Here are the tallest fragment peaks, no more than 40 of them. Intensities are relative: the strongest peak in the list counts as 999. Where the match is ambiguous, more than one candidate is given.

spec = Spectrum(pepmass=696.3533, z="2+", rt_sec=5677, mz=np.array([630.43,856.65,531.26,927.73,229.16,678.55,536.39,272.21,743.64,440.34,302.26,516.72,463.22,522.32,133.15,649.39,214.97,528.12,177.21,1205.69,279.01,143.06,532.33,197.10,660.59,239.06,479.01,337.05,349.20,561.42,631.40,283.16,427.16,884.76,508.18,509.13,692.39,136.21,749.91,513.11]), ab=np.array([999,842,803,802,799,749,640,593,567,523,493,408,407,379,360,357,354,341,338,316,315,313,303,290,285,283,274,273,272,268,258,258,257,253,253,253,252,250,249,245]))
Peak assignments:
ion	m/z
y(2)	272.21
y(5)	531.26
y(6)	630.43
y(7)	743.64
y(8)	856.65
y(9)	927.73
y(11)	1205.69
b(3)	302.26
b(5)	536.39
b(6)	649.39
a(5)	508.18
imm(Y)	136.21
y(5) isotope	532.33
Interpretation: DADYALLVGAMPR [near certain]
Molecular formula: C61H98N16O19S
Monoisotopic mass: 1390.6915 Da
Intensity explained: 44%
Backbone bonds with an ion: 8 of 12
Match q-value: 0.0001
Protein match: Malate dehydrogenase (mdh, Q9RXI8)
Protein's organism: Deinococcus radiodurans
Observed mass: 1390.692 Da
Residues the ladder does not order: D1-A2, G9-M11, P12-R13

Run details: Enzyme used for proteolysis: trypsin. These are HCD spectra. The fragment scans are low resolution (about ±0.5 m/z).